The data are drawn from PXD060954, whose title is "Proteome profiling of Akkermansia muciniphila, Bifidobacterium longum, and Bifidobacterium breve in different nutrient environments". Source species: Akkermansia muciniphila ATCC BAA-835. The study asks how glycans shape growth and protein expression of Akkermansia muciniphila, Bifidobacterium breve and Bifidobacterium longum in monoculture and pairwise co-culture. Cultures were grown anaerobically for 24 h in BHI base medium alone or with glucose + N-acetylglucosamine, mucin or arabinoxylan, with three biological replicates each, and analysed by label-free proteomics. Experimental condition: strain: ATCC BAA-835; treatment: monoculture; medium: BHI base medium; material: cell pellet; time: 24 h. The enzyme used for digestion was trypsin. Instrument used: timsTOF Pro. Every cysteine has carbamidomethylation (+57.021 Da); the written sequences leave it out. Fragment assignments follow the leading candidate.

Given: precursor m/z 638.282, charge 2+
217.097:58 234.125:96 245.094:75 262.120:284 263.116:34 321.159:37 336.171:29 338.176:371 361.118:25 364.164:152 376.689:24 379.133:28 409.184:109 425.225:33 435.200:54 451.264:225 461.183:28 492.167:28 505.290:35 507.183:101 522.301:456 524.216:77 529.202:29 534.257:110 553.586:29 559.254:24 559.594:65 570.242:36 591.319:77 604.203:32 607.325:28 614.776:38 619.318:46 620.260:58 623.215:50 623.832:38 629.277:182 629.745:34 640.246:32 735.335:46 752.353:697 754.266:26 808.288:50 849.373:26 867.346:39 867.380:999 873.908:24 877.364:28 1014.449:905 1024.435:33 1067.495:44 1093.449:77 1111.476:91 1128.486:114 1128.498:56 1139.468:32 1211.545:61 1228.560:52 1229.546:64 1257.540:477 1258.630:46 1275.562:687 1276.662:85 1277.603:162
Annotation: 338.176 y2; 451.264 y3; 522.301 y4; 752.353 y6; 376.689 y6 2+; 867.380 y7; 1014.449 y8; 1128.498 y9; 262.120 b2; 409.184 b3; 524.216 b4; 754.266 b6; 321.159 y2-NH3; 735.335 y6-NH3; 849.373 y7-H2O; 1111.476 y9-NH3; 245.094 b2-NH3; 507.183 b4-NH3; 808.288 b7-NH3; 234.125 a2; 629.277 parent-H2O 2+; 1275.562 parent; 492.167 int NFDD
Peptide: FNFDDN[+0.9840]ALYR, 95%
PTMs: deamidation on N6; Monoisotopic mass: 1274.5568 Da; Explained intensity: 69%; Bond coverage: 7 of 9; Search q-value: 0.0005; Observed mass: 1274.549 Da